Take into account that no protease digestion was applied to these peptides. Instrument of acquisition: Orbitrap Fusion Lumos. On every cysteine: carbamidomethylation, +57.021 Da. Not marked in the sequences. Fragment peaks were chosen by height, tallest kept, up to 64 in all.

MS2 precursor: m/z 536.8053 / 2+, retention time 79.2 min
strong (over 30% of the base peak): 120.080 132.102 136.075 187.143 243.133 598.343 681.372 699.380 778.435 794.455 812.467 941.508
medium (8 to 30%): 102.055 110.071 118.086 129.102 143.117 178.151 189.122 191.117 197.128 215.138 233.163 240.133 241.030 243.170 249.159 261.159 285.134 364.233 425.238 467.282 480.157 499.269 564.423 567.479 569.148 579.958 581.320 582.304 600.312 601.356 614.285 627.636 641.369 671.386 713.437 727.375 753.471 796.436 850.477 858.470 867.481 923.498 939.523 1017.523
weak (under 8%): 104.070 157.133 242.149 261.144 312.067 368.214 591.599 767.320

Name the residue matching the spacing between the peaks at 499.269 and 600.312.
The difference is 101.043, which corresponds to threonine (T), residue mass 101.048.

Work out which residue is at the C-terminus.
L/I, leucine or isoleucine.

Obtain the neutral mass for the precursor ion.
It comes to 1071.596 Da, via (m/z − 1.00728) × 2.

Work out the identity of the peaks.
y1+ +L	132.10
y2+ +E	261.14
y7+	858.47
b2+ +TL	215.14
b4+ +FH	499.27
b5+ +T	600.31
b6+ +V	699.38
b7+ +L	812.47
b8+ +E	941.51
y2-H2O+	243.13
b2-H2O+	197.13
b5-H2O+	582.30
b6-H2O+	681.37
b7-H2O+	794.46
b8-H2O+	923.50
a2+	187.14
a6+	671.39
internal LF-CO	233.16
internal LF	261.16
internal FH	285.13
immonium E	102.06
immonium H	110.07
immonium F	120.08

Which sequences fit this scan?
  TLFHTVLEL (99%)

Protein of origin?
Rho GTPase-activating protein 31 (ARHGAP31, Q2M1Z3, Homo sapiens), residues 282 to 290.